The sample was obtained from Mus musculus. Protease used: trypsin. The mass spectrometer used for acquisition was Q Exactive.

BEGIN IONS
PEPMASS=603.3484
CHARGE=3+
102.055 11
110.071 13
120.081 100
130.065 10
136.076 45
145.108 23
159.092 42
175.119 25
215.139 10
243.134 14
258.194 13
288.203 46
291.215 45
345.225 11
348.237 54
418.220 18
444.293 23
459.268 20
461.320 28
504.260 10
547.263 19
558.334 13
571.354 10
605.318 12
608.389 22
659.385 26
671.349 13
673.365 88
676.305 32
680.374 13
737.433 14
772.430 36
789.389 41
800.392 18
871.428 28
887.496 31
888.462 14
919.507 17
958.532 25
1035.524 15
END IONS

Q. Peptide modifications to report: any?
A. Yes, the following: an iTRAQ 4-plex tag on the N-terminus and an iTRAQ 4-plex tag on K15.

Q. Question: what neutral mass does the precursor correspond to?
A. It comes to 1807.023 Da, via (m/z − 1.00728) × 3.

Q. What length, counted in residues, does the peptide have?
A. Peptide length = 15 residues.

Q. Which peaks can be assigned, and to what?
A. {"immonium E": 102.055, "immonium F": 120.081, "whole tag": 145.108, "y1": 291.215, "y2": 348.237, "b3": 444.293, "y3": 461.320, "y4": 608.389, "b6": 659.385, "y5": 737.433, "b8": 887.496, "b9": 958.532}

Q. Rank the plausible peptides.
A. [+144.1021]-SVLTGGLDALEFIGK[+144.1021] [99%]